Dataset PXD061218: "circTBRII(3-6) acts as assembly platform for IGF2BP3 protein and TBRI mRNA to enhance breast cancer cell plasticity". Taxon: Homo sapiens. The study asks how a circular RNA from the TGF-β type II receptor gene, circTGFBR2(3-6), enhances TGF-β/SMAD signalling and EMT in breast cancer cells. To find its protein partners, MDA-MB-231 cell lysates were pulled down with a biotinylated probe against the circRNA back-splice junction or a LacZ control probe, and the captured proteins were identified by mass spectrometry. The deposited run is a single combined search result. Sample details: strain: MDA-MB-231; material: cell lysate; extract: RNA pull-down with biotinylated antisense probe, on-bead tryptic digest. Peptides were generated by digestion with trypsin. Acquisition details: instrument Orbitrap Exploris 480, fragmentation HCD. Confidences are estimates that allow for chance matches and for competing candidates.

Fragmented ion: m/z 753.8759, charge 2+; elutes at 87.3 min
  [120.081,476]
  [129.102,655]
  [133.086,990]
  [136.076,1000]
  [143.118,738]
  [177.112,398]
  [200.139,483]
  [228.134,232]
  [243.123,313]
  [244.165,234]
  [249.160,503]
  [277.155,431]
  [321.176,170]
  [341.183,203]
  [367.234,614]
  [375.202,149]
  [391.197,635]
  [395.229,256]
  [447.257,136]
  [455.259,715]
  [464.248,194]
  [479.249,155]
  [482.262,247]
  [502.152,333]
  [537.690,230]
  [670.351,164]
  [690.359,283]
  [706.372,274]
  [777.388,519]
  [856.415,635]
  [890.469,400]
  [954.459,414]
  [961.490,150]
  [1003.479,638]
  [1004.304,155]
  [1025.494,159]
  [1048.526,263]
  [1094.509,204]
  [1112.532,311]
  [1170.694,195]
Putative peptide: (pyro)-QLGISATM(ox)LNASSSK (0.90)
PTMs: cyclisation to pyroglutamate on the N-terminus and oxidation on M8 | Monoisotopic mass: 1505.7396 Da | Share of listed intensity explained: 27% | Protein's organism: Homo sapiens | Residues the ladder does not order: Q1-I4, T7-M8, L9-N10, A11-S12, S13-K15
Peak identities: [(321.176, "y3"), (479.249, "y5"), (706.372, "y7"), (954.459, "y9"), (1025.494, "y10"), (1112.532, "y11"), (395.229, "b4"), (482.262, "b5"), (129.102, "y1-H2O"), (961.490, "y10-CH4SO"), (1048.526, "y11-CH4SO"), (1094.509, "y11-H2O"), (464.248, "b5-H2O"), (367.234, "a4")]